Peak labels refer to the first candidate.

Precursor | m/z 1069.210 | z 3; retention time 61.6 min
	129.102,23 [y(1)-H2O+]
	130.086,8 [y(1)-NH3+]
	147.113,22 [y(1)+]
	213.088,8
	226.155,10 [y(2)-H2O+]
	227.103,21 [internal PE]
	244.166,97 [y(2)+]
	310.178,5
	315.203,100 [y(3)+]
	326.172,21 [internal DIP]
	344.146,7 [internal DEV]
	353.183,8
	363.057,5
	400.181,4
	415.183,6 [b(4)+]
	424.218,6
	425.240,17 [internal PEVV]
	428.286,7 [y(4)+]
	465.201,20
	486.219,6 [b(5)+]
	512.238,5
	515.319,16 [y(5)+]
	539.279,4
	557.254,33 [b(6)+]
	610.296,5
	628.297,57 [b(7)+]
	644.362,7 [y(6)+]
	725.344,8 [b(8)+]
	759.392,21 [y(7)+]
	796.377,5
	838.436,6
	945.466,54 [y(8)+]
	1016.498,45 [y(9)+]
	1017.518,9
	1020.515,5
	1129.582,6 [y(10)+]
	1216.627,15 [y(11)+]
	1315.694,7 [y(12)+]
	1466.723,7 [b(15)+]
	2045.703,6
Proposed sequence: ADEVAAAPEQ[Deamidated]IAADIPEVVVSLAWDESLAPK
Match probability: 85%
Not ruled out: ADEVAAAPEQIAADIPEVVVSLAWDESLAPK at M+1 - 10%
Either deamidation, or the instrument picked a heavier isotope.
Mods: deamidation on Q10
Chemical formula: C143H225N33O50
Calculated mass: 3204.6078 Da
Matched intensity: 86%
Bond coverage: 18 of 30
Observed mass: 3204.608 Da
Order not shown by the fragments: A1-V4, E9-I15, P16-V19

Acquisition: The sample analysed here came from Homo sapiens. The enzyme used for digestion was trypsin. The fragments were produced by HCD.